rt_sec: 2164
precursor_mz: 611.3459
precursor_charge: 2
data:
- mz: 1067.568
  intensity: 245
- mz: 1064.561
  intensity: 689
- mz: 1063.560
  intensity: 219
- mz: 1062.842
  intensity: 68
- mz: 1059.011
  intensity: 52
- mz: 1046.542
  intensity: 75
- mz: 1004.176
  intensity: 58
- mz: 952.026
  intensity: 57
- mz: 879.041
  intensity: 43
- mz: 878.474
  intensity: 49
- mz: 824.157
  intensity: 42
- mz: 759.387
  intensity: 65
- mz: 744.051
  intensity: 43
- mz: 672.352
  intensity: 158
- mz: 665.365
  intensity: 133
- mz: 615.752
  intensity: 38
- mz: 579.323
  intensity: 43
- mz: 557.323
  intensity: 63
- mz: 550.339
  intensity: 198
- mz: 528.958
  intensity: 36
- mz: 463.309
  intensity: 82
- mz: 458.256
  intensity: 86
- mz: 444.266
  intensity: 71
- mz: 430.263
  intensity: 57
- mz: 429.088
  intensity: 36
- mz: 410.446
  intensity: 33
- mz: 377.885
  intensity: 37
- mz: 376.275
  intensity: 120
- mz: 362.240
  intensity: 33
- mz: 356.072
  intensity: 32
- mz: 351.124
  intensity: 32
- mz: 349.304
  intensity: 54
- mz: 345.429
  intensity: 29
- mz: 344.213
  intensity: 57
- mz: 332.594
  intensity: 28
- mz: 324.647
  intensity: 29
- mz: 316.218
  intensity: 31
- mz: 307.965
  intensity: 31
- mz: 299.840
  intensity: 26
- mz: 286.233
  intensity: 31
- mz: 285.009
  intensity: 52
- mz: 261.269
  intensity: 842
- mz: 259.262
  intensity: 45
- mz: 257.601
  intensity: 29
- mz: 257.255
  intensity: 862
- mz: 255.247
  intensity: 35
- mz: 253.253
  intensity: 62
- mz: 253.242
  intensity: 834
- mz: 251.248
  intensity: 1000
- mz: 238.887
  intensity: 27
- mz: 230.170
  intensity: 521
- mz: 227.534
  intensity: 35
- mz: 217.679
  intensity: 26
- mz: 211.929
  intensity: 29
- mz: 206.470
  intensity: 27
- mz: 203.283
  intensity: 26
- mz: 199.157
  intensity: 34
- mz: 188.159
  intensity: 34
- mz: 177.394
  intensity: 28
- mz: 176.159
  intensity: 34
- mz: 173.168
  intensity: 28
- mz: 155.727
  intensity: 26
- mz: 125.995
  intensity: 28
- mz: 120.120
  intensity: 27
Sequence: [TMT6plex]-NNVDSSK[TMT6plex]
ID confidence: 90%
PTMs: a TMT 6/10/11-plex tag on the N-terminus and a TMT 6/10/11-plex tag on K7
Calculated mass: 1220.6767 Da
Precursor error: +0.5 ppm
Backbone bonds with an ion: 6 of 6
Residues whose order the peaks leave open: none
Marked peaks:
mz,ion
376.275,y1
463.309,y2
550.339,y3
665.365,y4
878.474,y6
344.213,b1
458.256,b2
557.323,b3
672.352,b4
759.387,b5
316.218,a1
430.263,a2
230.170,cleaved tag

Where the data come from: The analysed material came from Mytilus galloprovincialis. Conditions of this sample: run type: fraction series; material: gills; mixed conditions: control, solvent control (acetone) and TDCPP 10 µg/L at 7 and 28 days; extract: high pH reversed-phase peptide fraction; fraction: fraction 3. The protease used was trypsin. Spectra from LTQ Orbitrap Elite.